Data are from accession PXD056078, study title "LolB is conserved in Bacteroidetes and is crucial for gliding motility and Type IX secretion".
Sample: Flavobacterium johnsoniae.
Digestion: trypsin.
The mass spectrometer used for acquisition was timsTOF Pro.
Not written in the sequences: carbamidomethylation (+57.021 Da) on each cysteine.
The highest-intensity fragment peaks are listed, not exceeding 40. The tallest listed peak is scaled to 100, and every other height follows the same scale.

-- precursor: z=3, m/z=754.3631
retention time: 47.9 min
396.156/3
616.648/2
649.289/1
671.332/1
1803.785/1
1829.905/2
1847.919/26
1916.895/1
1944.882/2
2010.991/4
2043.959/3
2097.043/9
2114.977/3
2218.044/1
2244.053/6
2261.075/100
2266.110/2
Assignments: 1847.92 [y18] | 616.65 [y18^3] | 2010.99 [y19] | 1944.88 [b18] | 2043.96 [b19] | 2114.98 [b20] | 1829.91 [y18-H2O] | 396.16 [b3-H2O] | 2261.08 [parent]
Call: YSYPGIEQTLNAANLEAAVAK, carrying a calcium ion in place of two protons (+37.947 Da) at an undetermined site, uncertain, 40%; or another sequence or form, uncertain, 60%
Precursor neutral mass: 2260.067 Da